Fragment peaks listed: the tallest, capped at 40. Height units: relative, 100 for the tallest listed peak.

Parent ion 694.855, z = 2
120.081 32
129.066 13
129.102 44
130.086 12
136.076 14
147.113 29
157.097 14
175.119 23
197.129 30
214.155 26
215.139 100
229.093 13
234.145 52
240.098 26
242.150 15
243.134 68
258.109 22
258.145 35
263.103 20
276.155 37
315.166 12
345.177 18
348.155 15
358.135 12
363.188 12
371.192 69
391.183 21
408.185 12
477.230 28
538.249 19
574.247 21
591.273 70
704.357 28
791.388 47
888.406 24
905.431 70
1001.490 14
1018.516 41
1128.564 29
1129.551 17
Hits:
* LEQLNSINNESK [99%]
PTMs: none
Formula: C57H97N17O23
Matched intensity: 76%
Bond coverage: 10 of 11
From protein: SCY1-like protein 2 (LOC118276260, A0A9R0EQA8)
Protein's organism: Spodoptera frugiperda
Precursor neutral mass: 1387.695 Da
Stretches of unproven order: L1-E2
Annotation: 147.11 y1+, 234.15 y2+, 363.19 y3+, 477.23 y4+, 591.27 y5+, 704.36 y6+, 791.39 y7+, 905.43 y8+, 1018.52 y9+, 243.13 b2+, 371.19 b3+, 129.10 y1-H2O+, 130.09 y1-NH3+, 345.18 y3-H2O+, 574.25 y5-NH3+, 888.41 y8-NH3+, 1001.49 y9-NH3+, 1128.56 y10-H2O+, 1129.55 y10-NH3+, 215.14 a2+, 214.16 int(QL-CO), 229.09 int(NN), 240.10 int(EQ-H2O), 242.15 int(QL), 258.11 int(EQ), 315.17 int(LNS), 358.14 int(NNE)

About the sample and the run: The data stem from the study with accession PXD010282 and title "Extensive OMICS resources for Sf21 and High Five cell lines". Organisms in this study: Spodoptera frugiperda and Trichoplusia ni. Sample conditions: strain: Sf21; material: cells; extract: tryptic peptides, high pH reversed-phase prefractionated; method: MaxQuant Andromeda peak list, HCD FTMS. The digesting enzyme was trypsin. Fragment peaks have been charge-reduced to 1+ wherever their charge could be determined.